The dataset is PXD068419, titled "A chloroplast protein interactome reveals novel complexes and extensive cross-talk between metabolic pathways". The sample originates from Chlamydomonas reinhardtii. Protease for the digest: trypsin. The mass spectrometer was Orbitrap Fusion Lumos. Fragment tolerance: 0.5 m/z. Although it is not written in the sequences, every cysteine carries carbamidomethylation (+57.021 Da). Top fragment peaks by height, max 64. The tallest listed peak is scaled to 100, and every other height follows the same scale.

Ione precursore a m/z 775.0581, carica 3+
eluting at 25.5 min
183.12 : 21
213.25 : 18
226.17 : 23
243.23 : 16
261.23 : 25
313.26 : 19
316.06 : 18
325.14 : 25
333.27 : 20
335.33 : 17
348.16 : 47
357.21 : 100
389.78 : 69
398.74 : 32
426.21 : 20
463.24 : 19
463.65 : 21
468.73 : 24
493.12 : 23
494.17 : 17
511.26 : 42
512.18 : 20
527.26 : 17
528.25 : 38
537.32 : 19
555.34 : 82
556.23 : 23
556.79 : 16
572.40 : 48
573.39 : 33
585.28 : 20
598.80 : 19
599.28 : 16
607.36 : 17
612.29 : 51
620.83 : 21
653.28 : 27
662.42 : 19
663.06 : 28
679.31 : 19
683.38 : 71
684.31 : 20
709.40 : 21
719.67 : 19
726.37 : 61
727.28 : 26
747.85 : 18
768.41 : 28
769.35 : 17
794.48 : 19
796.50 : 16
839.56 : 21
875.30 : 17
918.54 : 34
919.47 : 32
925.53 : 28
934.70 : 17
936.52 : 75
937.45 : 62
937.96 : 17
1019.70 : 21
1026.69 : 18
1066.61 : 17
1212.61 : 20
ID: RTVPTKLEEGEM(ox)PLNTYSNK 0.99
Modifications: oxidation on M12
Bonds covered: 15 of 19
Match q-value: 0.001
Fragment assignments: b3 (357.21), b5 (555.34), y8 (936.52), b6 (683.38), y6 (726.37), y5 (612.29), y3 (348.16), y4 (511.26), b9++ (528.25), b7++ (398.74), b8 (925.53), y6 isotope (727.28), y2 (261.23), y8++ (468.73), b11++ (620.83), y7 (839.56), y10 (1212.61), b6 isotope (684.31), b8++ or b12+++ (463.24), b5-H2O (537.32), b10++ (556.79), b7 (796.50)